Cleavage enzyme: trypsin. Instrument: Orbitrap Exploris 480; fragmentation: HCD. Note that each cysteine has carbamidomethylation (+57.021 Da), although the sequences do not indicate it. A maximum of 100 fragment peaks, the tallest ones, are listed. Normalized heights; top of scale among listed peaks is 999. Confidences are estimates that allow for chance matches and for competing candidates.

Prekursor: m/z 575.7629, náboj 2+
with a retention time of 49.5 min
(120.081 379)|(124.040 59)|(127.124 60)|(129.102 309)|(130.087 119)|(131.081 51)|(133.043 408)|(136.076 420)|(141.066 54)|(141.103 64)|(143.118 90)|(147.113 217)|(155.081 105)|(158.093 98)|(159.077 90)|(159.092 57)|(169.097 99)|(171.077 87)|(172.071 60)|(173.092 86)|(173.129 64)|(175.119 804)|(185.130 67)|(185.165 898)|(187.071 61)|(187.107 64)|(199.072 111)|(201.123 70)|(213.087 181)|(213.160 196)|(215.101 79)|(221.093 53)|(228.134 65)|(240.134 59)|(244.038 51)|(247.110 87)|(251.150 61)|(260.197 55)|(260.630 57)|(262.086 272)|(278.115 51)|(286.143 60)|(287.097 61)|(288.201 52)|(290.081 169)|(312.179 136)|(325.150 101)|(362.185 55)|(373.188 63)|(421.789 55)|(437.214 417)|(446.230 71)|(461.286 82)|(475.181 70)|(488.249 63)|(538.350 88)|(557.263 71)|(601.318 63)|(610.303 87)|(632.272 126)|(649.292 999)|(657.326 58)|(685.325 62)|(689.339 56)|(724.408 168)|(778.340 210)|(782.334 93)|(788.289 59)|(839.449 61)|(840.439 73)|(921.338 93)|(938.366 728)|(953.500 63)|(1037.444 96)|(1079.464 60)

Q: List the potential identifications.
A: LVCEPDFDR, 99%

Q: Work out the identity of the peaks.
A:
- y5, 649.29
- a2, 185.17
- y1, 175.12
- y7, 938.37
- y3, 437.21
- C(cam) immonium, 133.04
- F immonium, 120.08
- CE-CO internal, 262.09
- y6, 778.34
- b2, 213.16
- PD internal, 213.09
- CE internal, 290.08
- y5-NH3, 632.27
- y5^2, 325.15
- y1-NH3, 158.09
- y8, 1037.44
- y7-NH3, 921.34
- PDFD internal, 475.18
- b3, 373.19

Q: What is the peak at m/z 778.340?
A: The signal at m/z 778.340 corresponds to y6, namely the last 6 residues (EPDFDR), charge 1+.

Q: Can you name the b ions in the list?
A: b2 and b3.

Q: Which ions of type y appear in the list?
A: y1, y3, y5, y6, y7 and y8.

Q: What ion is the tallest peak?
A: The peak at m/z 649.292 is the ion y5, which here means the last 5 residues (PDFDR), charge 1+.